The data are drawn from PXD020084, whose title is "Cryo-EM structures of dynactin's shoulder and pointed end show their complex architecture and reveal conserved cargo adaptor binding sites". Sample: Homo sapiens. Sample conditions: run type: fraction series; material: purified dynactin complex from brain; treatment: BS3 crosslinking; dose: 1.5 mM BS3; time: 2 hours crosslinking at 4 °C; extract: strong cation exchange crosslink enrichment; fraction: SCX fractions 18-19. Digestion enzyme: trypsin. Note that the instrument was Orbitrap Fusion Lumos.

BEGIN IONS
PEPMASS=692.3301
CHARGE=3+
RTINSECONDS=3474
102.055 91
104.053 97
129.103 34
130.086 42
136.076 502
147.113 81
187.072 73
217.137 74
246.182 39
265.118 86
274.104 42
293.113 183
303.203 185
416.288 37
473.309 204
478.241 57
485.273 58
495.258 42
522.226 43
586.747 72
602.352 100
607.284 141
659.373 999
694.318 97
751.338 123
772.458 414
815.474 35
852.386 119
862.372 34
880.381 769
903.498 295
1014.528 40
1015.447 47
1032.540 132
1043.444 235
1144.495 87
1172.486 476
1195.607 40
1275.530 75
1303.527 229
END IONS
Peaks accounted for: [(147.113, "y1"), (246.182, "y2"), (303.203, "y3"), (416.288, "y4"), (473.309, "y5"), (602.352, "y6"), (659.373, "y7"), (772.458, "y8"), (903.498, "y9"), (1032.540, "y10"), (1195.607, "y11"), (478.241, "b4"), (607.284, "b5"), (694.318, "b6"), (751.338, "b7"), (880.381, "b8"), (1043.444, "b9"), (522.226, "b9^2+"), (1172.486, "b10"), (586.747, "b10^2+"), (1303.527, "b11"), (129.103, "y1-H2O"), (130.086, "y1-NH3"), (1014.528, "y10-H2O"), (862.372, "b8-H2O"), (852.386, "a8"), (1015.447, "a9"), (1144.495, "a10"), (1275.530, "a11"), (187.072, "int GE"), (265.118, "int YE-CO"), (274.104, "int ESG"), (293.113, "int YE"), (102.055, "immonium E"), (104.053, "immonium M"), (136.076, "immonium Y")]
Interpretation: RTGYESGEYEMLGEGLGVK
Confidence in the match: 0.99
Mods: none
Chemical formula: C89H139N23O32S
Mass error: +0.4 ppm
Intensity explained: 97%
Bonds covered: 15 of 18
Source protein: Dynactin subunit 2 (DCTN2, Q13561)
Protein's organism: Homo sapiens